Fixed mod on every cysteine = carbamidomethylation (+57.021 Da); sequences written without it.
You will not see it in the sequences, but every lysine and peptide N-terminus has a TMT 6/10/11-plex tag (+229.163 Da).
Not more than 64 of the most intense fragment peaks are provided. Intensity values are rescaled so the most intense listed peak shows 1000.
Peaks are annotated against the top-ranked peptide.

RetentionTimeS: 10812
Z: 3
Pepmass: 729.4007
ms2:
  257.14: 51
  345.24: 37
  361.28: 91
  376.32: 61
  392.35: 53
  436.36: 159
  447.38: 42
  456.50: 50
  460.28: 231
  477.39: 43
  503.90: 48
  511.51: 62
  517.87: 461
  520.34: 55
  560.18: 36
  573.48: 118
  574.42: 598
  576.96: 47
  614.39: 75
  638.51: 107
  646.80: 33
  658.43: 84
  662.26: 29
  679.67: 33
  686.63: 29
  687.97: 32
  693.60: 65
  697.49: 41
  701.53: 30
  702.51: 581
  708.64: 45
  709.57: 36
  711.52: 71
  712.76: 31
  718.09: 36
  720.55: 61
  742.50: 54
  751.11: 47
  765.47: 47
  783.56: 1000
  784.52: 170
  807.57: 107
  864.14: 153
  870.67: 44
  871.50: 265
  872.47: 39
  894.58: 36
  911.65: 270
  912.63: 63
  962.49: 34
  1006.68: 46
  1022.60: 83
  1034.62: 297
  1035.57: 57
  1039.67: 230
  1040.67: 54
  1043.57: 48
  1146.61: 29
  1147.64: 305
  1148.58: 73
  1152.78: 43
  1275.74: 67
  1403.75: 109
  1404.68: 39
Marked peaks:
| m/z | ion |
|---|---|
| 345.24 | y3+ |
| 361.28 | b1+ |
| 392.35 | y7++ |
| 436.36 | b6++ |
| 456.50 | y8++ |
| 460.28 | y4+ |
| 517.87 | b7++ |
| 520.34 | y9++ |
| 573.48 | y5+ |
| 574.42 | b8++ |
| 576.96 | y10++ |
| 614.39 | b4+ |
| 638.51 | b9++ |
| 658.43 | y11++ |
| 686.63 | y6+ |
| 702.51 | b10++ |
| 742.50 | b5+ |
| 751.11 | b11++ |
| 783.56 | y7+ |
| 784.52 | y7+ isotope |
| 807.57 | b12++ |
| 864.14 | b13++ |
| 871.50 | b6+ |
| 872.47 | b6+ isotope |
| 894.58 | y8-NH3+ |
| 911.65 | y8+ |
| 1022.60 | y9-NH3+ |
| 1034.62 | b7+ |
| 1035.57 | b7+ isotope |
| 1039.67 | y9+ |
| 1040.67 | y9+ isotope |
| 1147.64 | b8+ |
| 1148.58 | b8+ isotope |
| 1152.78 | y10+ |
| 1275.74 | b9+ |
| 1403.75 | b10+ |
| 1404.68 | b10+ isotope |
Call: MPGVQEYIQQPILN(deam)GLR [98%]
Modified residues: deamidation on N14
Molecular formula: C95[13C]4H161N24[15N]O28S
Explained intensity: 84%
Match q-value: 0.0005
Protein match: AP-4 complex subunit beta-1 (AP4B1, Q9Y6B7)
Protein's organism: Homo sapiens
Observed mass: 2185.180 Da

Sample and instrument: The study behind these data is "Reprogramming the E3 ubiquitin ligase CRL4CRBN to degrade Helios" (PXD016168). Species sampled: Homo sapiens. The sample: run type: fraction series; strain: Jurkat; material: cells; health: T-cell acute lymphoblastic leukemia cell line; time: 4 hours; tmt channels: vehicle (DMSO) x3, ALV1 1 µM, ALV2 1 µM; fraction: 24. Proteins were subjected to digestion with trypsin. Precursors were fragmented using CID; instrument: Orbitrap Fusion Lumos. Fragments were measured at unit resolution, so match them within 0.5 m/z.